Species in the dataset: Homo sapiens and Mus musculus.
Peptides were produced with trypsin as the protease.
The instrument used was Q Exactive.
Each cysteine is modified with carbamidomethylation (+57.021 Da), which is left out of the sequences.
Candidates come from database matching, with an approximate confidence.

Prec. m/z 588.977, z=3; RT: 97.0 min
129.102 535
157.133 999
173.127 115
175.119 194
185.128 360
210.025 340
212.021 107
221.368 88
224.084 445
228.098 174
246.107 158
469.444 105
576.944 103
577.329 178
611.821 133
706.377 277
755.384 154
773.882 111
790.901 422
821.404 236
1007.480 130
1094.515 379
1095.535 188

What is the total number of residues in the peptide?
A total of 16 residues.

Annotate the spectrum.
ion	m/z
a2	157.133
y1	175.119
b2	185.128
int(ASS-H2O)	228.098
int(ASS)	246.107
y5	577.329
y6	706.377
y13^2	755.384
y14^2	790.901
y7	821.404
y8	1007.480
y9	1094.515

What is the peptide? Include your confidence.
AIASSLKSWN[+0.9840]ETLTSR (99%)

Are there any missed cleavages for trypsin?
The peptide has 1, after K7.

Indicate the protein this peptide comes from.
ATP synthase peripheral stalk subunit d, mitochondrial (ATP5PD, O75947, Homo sapiens), residues 26 to 41.